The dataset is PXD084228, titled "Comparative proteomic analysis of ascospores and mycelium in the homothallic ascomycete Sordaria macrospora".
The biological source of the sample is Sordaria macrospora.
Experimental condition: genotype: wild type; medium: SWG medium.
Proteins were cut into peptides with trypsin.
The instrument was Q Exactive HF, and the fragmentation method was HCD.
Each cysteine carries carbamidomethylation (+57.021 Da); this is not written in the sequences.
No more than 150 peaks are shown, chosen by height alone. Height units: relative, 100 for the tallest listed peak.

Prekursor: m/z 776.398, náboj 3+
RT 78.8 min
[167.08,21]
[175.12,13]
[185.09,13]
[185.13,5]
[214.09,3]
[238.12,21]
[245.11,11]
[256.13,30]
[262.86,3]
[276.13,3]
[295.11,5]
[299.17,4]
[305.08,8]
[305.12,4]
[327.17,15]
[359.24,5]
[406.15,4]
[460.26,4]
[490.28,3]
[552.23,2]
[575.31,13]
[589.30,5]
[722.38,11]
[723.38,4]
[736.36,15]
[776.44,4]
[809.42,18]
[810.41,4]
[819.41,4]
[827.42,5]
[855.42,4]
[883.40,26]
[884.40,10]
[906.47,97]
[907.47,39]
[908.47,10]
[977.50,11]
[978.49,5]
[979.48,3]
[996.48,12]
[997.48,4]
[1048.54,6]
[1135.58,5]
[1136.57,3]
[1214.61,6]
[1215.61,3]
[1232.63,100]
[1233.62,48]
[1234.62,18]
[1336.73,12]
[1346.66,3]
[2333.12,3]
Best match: LAFQEFM(+15.99)IVPSAAPSFSEALR (0.99)
Modified residues: oxidation on M7 | Chemical formula: C107H163N25O31S | Theoretical neutral mass: 2326.1668 Da | Explained intensity: 77% | Backbone bonds with an ion: 16 of 20 | Protein match: Enolase (SMACR_00379, A0A8S8ZQ61) | Residues: 164-184 | Species: Sordaria macrospora | Measured neutral mass: 2326.172 Da | Residues the ladder does not order: L1-A2, F3-Q4, S17-E18, A19-L20
Assigned peaks: PS-H2O internal 167.08, y1 175.12, PS internal 185.09, b2 185.13, PSA-H2O internal 238.12, PSA internal 256.13, FQ internal 276.13, FM(+15.99) internal 295.11, PSAA internal 327.17, y3 359.24, b4 460.26, y5 575.31, b5 589.30, y6 722.38, b6 736.36, y7 809.42, b7 883.40, b7 M+1 884.40, y8 906.47, y8 M+1 907.47, y8 M+2 908.47, y9 977.50, b8-H2O 978.49, b8 996.48, b8 M+1 997.48, y10 1048.54, y11 1135.58, y12-H2O 1214.61, y12-H2O M+1 1215.61, y12 1232.63